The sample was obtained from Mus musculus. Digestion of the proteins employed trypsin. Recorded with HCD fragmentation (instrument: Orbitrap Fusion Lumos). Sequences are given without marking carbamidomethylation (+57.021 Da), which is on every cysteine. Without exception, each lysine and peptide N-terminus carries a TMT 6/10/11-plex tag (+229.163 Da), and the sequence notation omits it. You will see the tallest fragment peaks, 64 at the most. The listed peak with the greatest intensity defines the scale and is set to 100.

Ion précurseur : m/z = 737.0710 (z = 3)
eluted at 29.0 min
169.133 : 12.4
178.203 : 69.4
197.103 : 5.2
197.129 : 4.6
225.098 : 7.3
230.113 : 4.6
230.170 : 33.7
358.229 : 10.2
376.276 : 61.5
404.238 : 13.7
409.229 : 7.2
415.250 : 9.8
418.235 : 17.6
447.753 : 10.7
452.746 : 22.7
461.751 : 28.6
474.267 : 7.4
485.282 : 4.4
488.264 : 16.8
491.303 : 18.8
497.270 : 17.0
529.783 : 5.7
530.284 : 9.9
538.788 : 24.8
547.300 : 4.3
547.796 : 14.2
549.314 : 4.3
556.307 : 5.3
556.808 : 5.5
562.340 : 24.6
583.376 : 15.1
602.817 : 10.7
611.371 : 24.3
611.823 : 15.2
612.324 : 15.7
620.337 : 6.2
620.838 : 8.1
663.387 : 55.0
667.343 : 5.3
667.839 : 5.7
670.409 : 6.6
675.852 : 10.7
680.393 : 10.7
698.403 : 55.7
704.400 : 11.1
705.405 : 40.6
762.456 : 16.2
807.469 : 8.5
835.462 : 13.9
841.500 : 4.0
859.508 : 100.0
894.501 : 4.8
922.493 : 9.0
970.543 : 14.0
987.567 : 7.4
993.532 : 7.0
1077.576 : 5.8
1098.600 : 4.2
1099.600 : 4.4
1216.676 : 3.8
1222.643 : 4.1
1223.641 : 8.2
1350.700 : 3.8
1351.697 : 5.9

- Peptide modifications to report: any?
  No reportable modification.

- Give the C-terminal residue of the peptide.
  Lysine (K)

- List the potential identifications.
  QGPVSHSATQQPVTADK 0.99

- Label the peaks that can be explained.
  {"y6": 859.508, "y1": 376.276, "b5": 698.403, "y4": 663.387, "tag ion": 230.170, "b7++": 461.751, "b9-H2O++": 538.788, "y3": 562.340, "b4": 611.371, "b7-H2O++": 452.746, "y2": 491.303, "b6++": 418.235, "b8++": 497.270, "b8-H2O++": 488.264, "y5": 762.456, "b10++ isotope": 612.324, "b10++": 611.823, "a4": 583.376, "b9++": 547.796, "y7-NH3": 970.543, "b6": 835.462, "internal PV-CO": 169.133, "b11++": 675.852, "b5-H2O": 680.393, "b10-H2O++": 602.817, "b1": 358.229, "b2": 415.250, "b7": 922.493, "a6": 807.469, "y7": 987.567, "internal SH": 225.098, "b6-H2O++": 409.229, "b8": 993.532, "a5": 670.409, "b11 isotope": 1351.697, "b11-NH3++ isotope": 667.839, "b11-NH3++": 667.343, "internal SH-CO": 197.103, "a7": 894.501, "internal PV": 197.129, "internal TQ": 230.113, "y8-NH3 isotope": 1099.600, "y7-H2O++": 485.282, "y8-H2O++": 549.314, "y8-NH3": 1098.600, "b10": 1222.643, "y6-H2O": 841.500, "b11": 1350.700, "y9": 1216.676}

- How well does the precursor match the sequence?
  We calculate m/z 737.0708, so the error is +0.3 ppm.

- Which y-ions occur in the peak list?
  y1, y2, y3, y4, y5, y6, y7 and y9.

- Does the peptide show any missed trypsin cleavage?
  No missed sites.

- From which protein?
  WW domain-containing adapter protein with coiled-coil (Wac, Q924H7), residues 487 to 503.